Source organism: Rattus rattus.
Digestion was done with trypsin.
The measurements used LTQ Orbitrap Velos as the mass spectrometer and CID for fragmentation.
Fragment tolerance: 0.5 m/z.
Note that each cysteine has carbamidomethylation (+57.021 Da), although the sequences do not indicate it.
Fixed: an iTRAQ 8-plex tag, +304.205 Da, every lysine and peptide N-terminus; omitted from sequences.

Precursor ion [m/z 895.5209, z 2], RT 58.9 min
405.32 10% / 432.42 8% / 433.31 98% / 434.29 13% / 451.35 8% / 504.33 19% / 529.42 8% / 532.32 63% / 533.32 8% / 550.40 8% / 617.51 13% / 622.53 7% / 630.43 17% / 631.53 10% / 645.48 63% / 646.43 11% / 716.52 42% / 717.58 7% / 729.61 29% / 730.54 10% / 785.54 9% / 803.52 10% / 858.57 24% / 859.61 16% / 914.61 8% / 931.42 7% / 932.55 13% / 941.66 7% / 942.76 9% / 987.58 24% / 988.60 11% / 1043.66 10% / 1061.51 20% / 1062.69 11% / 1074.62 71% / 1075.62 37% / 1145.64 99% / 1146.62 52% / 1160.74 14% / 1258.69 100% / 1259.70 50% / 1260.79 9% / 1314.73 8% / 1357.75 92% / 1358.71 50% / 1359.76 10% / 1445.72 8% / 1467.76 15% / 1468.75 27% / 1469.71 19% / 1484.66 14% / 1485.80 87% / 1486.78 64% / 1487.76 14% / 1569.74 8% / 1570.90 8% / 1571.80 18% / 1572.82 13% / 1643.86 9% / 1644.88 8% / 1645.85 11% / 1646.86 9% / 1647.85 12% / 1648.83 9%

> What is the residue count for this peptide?
A total of 14 residues.

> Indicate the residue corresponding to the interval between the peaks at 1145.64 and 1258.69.
The residue mass of leucine or isoleucine (L/I) is 113.08, which matches the gap of 113.05.

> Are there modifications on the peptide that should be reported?
No.

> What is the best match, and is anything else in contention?
QVLASEEVTALLGR
Confidence: high, 99%

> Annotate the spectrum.
529.42 = y5 | 630.43 = y6 | 729.61 = y7 | 858.57 = y8 | 987.58 = y9 | 1074.62 = y10 | 1145.64 = y11 | 1258.69 = y12 | 1357.75 = y13 | 433.31 = b1 | 532.32 = b2 | 645.48 = b3 | 716.52 = b4 | 803.52 = b5 | 932.55 = b6 | 1061.51 = b7 | 1160.74 = b8 | 1445.72 = b11 | 785.54 = b5-H2O | 914.61 = b6-H2O | 1043.66 = b7-H2O | 1314.73 = b10-H2O | 405.32 = a1 | 504.33 = a2 | 617.51 = a3 | 434.29 = b1 M+1 | 533.32 = b2 M+1 | 646.43 = b3 M+1 | 717.58 = b4 M+1 | 730.54 = y7 M+1 | 859.61 = y8 M+1 | 988.60 = y9 M+1 | 1062.69 = b7 M+1 | 1075.62 = y10 M+1 | 1146.62 = y11 M+1 | 1259.70 = y12 M+1 | 1358.71 = y13 M+1

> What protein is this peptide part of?
[histone H3]-trimethyl-L-lysine(4) demethylase (Kdm5c, A0ABK0LYB6, Rattus norvegicus), residues 1294 to 1307; it is shared, with other genes numbering 1.

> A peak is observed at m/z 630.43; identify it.
You are looking at y6 at m/z 630.43, which corresponds to the last 6 residues (TALLGR), charge 1+.

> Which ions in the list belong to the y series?
y5, y6, y7, y8, y9, y10, y11, y12 and y13.